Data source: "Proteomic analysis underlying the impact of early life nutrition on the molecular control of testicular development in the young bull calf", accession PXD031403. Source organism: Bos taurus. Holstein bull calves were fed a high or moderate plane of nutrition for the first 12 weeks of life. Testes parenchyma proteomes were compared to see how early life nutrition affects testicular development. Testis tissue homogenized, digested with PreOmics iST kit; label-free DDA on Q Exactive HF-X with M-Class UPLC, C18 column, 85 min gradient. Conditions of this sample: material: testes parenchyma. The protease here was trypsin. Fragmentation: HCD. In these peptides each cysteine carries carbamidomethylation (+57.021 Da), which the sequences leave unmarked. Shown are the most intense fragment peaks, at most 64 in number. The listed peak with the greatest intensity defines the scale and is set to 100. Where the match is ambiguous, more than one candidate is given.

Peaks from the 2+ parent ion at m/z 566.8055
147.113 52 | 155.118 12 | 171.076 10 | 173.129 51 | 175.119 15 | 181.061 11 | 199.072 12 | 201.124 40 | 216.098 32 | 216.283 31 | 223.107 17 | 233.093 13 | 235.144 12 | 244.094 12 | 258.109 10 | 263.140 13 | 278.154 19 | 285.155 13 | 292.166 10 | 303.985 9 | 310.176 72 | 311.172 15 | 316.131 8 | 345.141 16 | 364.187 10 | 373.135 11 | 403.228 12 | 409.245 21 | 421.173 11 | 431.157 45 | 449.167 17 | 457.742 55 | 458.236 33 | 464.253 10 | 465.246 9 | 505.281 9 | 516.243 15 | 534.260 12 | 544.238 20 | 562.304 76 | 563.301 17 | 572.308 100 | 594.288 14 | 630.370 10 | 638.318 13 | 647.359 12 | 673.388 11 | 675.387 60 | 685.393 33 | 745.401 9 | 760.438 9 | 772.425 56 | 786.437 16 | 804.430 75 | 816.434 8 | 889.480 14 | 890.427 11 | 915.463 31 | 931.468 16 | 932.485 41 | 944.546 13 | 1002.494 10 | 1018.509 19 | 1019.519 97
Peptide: ISQEIGNLMK
Match probability: 99%
Calculated monoisotopic mass: 1131.5958 Da
Bond coverage: 8 of 9
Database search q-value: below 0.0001
Protein: procollagen-proline 3-dioxygenase (P3H1, A4FUY3)
Position in protein: 417-426
Organism: Bos taurus
Peak assignments:
147.113 52 (y1) | 155.118 12 (unknown) | 171.076 10 (unknown) | 173.129 51 (a2) | 175.119 15 (unknown) | 181.061 11 (unknown) | 199.072 12 (unknown) | 201.124 40 (b2) | 216.098 32 (int. SQ) | 216.283 31 (unknown) | 223.107 17 (unknown) | 233.093 13 (unknown) | 235.144 12 (unknown) | 244.094 12 (unknown) | 258.109 10 (int. QE) | 263.140 13 (unknown) | 278.154 19 (y2) | 285.155 13 (int. IGN) | 292.166 10 (unknown) | 303.985 9 (unknown) | 310.176 72 (unknown) | 311.172 15 (b3-H2O) | 316.131 8 (unknown) | 345.141 16 (int. SQE) | 364.187 10 (unknown) | 373.135 11 (unknown) | 403.228 12 (unknown) | 409.245 21 (unknown) | 421.173 11 (unknown) | 431.157 45 (unknown) | 449.167 17 (unknown) | 457.742 55 (y8-H2O++) | 458.236 33 (y8-NH3++) | 464.253 10 (unknown) | 465.246 9 (unknown) | 505.281 9 (y4) | 516.243 15 (unknown) | 534.260 12 (unknown) | 544.238 20 (unknown) | 562.304 76 (y5) | 563.301 17 (unknown) | 572.308 100 (unknown) | 594.288 14 (unknown) | 630.370 10 (unknown) | 638.318 13 (unknown) | 647.359 12 (unknown) | 673.388 11 (unknown) | 675.387 60 (y6) | 685.393 33 (unknown) | 745.401 9 (unknown) | 760.438 9 (unknown) | 772.425 56 (unknown) | 786.437 16 (unknown) | 804.430 75 (y7) | 816.434 8 (unknown) | 889.480 14 (unknown) | 890.427 11 (unknown) | 915.463 31 (y8-NH3) | 931.468 16 (unknown) | 932.485 41 (y8) | 944.546 13 (unknown) | 1002.494 10 (y9-NH3) | 1018.509 19 (unknown) | 1019.519 97 (y9)
Looks chimeric with: NEEILNCLK [z=2] - b2 244.094, b3 373.135, y5 647.359, y6 760.438, y7 889.480